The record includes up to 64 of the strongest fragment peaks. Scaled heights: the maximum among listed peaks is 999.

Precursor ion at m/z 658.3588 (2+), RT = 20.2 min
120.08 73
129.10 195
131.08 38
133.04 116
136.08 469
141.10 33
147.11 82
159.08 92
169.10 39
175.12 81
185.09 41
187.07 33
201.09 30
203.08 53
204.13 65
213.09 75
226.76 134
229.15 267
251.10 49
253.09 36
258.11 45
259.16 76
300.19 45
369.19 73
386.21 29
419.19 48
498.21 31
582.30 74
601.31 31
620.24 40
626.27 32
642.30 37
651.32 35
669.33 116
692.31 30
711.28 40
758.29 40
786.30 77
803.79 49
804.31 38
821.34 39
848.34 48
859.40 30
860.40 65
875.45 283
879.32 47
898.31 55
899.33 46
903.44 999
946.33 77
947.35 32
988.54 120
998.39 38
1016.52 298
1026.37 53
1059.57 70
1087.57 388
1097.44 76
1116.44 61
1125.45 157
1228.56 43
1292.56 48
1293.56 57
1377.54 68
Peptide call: RPVNDSPHIAPL
Estimated confidence: 70%
Precursor neutral mass: 1314.703 Da
Fragment matches: 229.15 y2, 300.19 y3, 582.30 b5, 669.33 b6, 903.44 b8, 1016.52 b9, 1087.57 b10, 651.32 b6-18, 875.45 a8, 1059.57 a10

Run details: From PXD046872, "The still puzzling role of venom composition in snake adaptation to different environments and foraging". Venoms from five sympatric pit viper species (Bothrocophias hyoprora, Bothrops taeniatus, Bothrops bilineatus smaragdinus, Bothrops brazili, Bothrops atrox) collected in the wild in the Amazon rainforest were compared. The aim was to see whether venom composition relates to arboreal versus terrestrial habitat or to species dispersal. Venom gland transcriptomes served as the database for shotgun proteomics of venoms pooled per species, each injected three times. The sample: material: venom (pooled per species); extract: in-solution tryptic digest (FASP); setting: wild-caught, Amazon rainforest. The digesting enzyme was trypsin. Acquisition instrument: Orbitrap Exploris 480.